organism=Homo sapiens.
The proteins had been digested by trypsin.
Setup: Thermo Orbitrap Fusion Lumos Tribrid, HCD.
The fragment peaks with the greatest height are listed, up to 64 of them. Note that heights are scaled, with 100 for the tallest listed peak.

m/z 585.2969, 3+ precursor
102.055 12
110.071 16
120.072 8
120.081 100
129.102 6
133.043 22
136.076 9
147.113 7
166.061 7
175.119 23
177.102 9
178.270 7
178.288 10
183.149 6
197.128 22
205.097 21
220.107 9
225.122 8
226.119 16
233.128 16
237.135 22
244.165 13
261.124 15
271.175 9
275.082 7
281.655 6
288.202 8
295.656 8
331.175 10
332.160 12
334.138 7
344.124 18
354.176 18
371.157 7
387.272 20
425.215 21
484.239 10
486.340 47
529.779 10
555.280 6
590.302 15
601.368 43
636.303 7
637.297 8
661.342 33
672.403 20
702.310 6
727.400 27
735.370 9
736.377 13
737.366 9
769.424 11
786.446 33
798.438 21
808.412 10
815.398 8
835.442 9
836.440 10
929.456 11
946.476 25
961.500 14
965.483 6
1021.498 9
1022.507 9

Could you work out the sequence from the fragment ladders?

A precursor at m/z 585.2969 with charge 3+ means a neutral mass of 1752.869 Da.

From a start of water plus a proton (19.018), the y ions read from the C-terminal end:
y1 175.119: +156.101 = R
y2 288.202: +113.083 = L/I
y3 387.272: +99.070 = V
y4 486.340: +99.068 = V
y5 601.368: +115.028 = D
y6 672.403: +71.035 = A
y7 786.446: +114.043 = N
y8 946.476: +160.030 = C(+57.02)
MH+ minus the last y ion: 807.40 = a gap, left open

The b ions, taken from the N-terminus, build up from a proton (1.007):
b2 237.135: +236.128 = a gap, perhaps H + V
b 590.302: +353.167 = a gap, left open
b 661.342: +71.040 = A
b 808.412: +147.070 = F

Result: (236.128 Da)(353.167 Da)AFC[Carbamidomethyl]NADVVLR, incomplete where a mass is shown. L stands for leucine or isoleucine, which have the same mass.

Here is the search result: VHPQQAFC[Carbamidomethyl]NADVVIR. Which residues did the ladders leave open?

236.128 Da is VH, whose residues add up to 236.127.
353.167 Da is PQQ, whose residues add up to 353.170.
Its calculated mass is 1752.873 Da, and the precursor gives 1752.869.

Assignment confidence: firm
Assignments: 110.071 = immonium H, 120.081 = immonium F, 133.043 = immonium C(cam), 175.119 = y1, 226.119 = PQ internal, 237.135 = b2, 271.175 = y2-NH3, 275.082 = C[Carbamidomethyl]N internal, 288.202 = y2, 295.656 = b5++, 331.175 = b6++, 354.176 = PQQ internal, 387.272 = y3, 425.215 = PQQA internal, 486.340 = y4, 590.302 = b5, 601.368 = y5, 661.342 = b6, 672.403 = y6, 769.424 = y7-NH3, 786.446 = y7, 808.412 = b7, 929.456 = y8-NH3, 946.476 = y8